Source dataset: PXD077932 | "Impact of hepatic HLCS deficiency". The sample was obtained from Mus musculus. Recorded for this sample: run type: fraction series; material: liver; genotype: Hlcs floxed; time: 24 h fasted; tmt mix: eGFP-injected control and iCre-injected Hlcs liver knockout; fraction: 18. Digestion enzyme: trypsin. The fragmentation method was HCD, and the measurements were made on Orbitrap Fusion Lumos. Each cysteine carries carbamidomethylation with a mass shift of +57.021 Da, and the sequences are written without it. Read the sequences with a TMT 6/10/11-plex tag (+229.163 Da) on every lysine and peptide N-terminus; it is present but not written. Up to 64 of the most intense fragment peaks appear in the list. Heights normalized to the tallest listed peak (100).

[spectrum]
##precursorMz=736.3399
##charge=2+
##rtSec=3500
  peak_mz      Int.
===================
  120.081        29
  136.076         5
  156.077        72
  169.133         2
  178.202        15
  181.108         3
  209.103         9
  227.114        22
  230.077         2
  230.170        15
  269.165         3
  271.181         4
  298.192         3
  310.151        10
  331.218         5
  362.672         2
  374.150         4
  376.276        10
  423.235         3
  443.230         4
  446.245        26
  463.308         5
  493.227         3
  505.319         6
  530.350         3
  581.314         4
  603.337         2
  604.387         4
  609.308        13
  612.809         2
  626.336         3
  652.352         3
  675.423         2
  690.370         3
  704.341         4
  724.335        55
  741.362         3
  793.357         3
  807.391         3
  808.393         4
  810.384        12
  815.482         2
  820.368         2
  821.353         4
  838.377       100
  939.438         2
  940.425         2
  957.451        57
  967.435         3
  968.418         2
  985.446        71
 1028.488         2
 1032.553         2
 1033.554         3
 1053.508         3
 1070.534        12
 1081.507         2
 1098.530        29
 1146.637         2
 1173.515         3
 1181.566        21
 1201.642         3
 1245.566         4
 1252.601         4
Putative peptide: TDYDNFLM(+15.99)AH
Probability: 0.99
Chemical formula: C62[13C]4H95N14[15N]O21S
Theoretical neutral mass: 1470.6652 Da
Error: +0.0 ppm
Share of listed intensity explained: 83%
Bond coverage: 9 of 9
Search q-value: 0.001
Peak annotations:
120.08  immonium F
136.08  immonium Y
156.08  y1
209.10  y2-H2O
227.11  y2
230.08  internal DN
230.17  tag ion
310.15  y3-CH4SO
331.22  b1
374.15  y3
423.24  y4-CH4SO
446.25  b2
581.31  a3
609.31  b3
704.34  parent-CH4SO^2+
724.34  b4
810.38  a5
820.37  b5-H2O
821.35  b5-NH3
838.38  b5
957.45  a6
967.44  b6-H2O
968.42  b6-NH3
985.45  b6
1070.53  a7
1081.51  b7-NH3
1098.53  b7
1181.57  b8-CH4SO
1245.57  b8
1252.60  b9-CH4SO